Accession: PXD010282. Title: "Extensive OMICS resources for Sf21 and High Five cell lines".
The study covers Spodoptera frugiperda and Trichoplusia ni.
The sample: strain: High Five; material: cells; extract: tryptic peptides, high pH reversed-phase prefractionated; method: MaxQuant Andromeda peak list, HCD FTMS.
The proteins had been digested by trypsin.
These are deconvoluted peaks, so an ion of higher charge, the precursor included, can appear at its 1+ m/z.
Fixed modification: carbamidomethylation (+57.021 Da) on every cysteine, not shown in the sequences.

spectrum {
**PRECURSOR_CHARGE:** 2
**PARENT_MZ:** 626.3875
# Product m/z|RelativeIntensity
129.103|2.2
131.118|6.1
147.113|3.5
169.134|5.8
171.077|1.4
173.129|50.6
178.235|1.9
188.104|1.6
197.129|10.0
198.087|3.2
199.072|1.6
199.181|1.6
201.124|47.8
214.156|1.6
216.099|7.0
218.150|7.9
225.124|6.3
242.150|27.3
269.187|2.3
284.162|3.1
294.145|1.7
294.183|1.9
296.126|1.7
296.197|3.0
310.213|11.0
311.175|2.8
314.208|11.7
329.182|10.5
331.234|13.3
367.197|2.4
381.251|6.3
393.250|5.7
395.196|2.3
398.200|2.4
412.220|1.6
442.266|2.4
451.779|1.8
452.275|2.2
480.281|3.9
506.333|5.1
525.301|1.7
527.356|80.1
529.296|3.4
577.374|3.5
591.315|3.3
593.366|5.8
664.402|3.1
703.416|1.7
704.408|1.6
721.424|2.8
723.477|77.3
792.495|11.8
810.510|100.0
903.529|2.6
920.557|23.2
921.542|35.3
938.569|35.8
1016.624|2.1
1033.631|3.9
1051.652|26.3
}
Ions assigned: y1-H2O+ at 129.10, y1+ at 147.11, int(PV-CO) at 169.13, a2+ at 173.13, int(QS-CO) at 188.10, int(PV) at 197.13, int(QS-H2O) at 198.09, b2+ at 201.12, int(IQ-CO) at 214.16, int(QS) at 216.10, y2+ at 218.15, int(IQ) at 242.15, int(SPV) at 284.16, int(PVP) at 294.18, b3-H2O+ at 296.20, int(PVI) at 310.21, int(IQS-H2O) at 311.18, b3+ at 314.21, int(IQS) at 329.18, y3+ at 331.23, int(PVIA) at 381.25, int(PVPV) at 393.25, int(QSPV) at 412.22, b4+ at 442.27, int(PVPVI) at 506.33, y5+ at 527.36, b5+ at 529.30, int(PVPVIA) at 577.37, y7+ at 723.48, y8-H2O+ at 792.50, y8+ at 810.51, b9-H2O+ at 903.53, y9-H2O+ at 920.56, b9+ at 921.54, y9+ at 938.57, b10-H2O+ at 1016.62, y10+ at 1051.65
Candidates:
- SIIQSPVPVIAK (0.99)
Modified residues: none | Chemical formula: C58H102N14O16 | Calculated mass: 1250.7598 Da | Mass error: +0.5 ppm | Matched intensity: 91% | Backbone bonds with an ion: 8 of 11 | Precursor neutral mass: 1250.760 Da | Order not shown by the fragments: S1-I2, P6-V7, P8-V9